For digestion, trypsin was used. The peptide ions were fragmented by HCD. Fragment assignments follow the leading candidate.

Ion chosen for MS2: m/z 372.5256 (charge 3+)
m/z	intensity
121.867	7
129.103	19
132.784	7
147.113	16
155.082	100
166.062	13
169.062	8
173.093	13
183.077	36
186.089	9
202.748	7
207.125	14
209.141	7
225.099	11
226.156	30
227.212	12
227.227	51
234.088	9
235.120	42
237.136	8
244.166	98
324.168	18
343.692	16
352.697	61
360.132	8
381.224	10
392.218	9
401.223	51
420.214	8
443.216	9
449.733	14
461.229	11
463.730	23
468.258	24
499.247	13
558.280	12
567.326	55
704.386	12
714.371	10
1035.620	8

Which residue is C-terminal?
Lysine, symbol K.

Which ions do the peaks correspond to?
* 129.103 = y1-H2O
* 147.113 = y1
* 173.093 = a2
* 183.077 = b2-H2O
* 186.089 = int AN
* 207.125 = int PH-CO
* 209.141 = int HV-CO
* 225.099 = int SH
* 226.156 = y2-H2O
* 235.120 = int PH
* 237.136 = int HV
* 244.166 = y2
* 324.168 = int HVS
* 343.692 = y6-H2O++
* 352.697 = y6++
* 381.224 = y3
* 392.218 = y7-H2O++
* 401.223 = y7++
* 449.733 = y8-NH3++
* 461.229 = int HVSH
* 468.258 = y4
* 558.280 = int PHVSH
* 567.326 = y5
* 704.386 = y6

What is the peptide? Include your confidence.
EANPHVSHPK
Certainty: 99%
Could also be: none

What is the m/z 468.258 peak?
The peak at m/z 468.258 is y4: the last 4 residues (SHPK), charge 1+.

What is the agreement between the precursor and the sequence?
Taking 372.5246 as the calculated m/z, the error equals +2.7 ppm.